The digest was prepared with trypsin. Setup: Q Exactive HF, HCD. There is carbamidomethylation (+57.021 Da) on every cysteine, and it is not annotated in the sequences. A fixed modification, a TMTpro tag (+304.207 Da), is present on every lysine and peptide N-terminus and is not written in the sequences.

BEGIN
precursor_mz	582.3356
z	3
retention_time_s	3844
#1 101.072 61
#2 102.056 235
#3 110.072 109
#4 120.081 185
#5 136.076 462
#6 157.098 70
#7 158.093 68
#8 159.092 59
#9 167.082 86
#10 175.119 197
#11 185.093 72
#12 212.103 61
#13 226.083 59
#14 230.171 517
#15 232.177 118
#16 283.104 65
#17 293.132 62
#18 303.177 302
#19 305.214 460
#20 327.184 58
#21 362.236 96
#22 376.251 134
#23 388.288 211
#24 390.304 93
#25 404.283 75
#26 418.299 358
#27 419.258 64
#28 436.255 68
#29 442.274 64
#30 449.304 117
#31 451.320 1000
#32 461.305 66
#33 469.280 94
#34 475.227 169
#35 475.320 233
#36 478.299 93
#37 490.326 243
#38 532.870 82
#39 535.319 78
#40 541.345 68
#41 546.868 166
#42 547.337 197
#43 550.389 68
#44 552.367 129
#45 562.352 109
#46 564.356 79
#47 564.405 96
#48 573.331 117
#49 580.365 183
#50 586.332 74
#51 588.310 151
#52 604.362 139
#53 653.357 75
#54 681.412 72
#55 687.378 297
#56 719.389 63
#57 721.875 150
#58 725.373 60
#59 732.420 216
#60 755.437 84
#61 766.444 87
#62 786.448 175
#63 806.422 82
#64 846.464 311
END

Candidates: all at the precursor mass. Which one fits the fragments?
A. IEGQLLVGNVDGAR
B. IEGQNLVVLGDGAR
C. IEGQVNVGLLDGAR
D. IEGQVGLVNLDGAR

Option B.

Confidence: near certain, 99%
Ions assigned:
imm. Q: 101.072
imm. E: 102.056
y1-NH3+: 158.093
y1+: 175.119
y3+: 303.177
cleaved tag: 305.214
a1+: 390.304
b1+: 418.299
y5+: 475.227
b2+: 547.337
y6+: 588.310
b3+: 604.362
y7+: 687.378
b4+: 732.420
y8+: 786.448
b5+: 846.464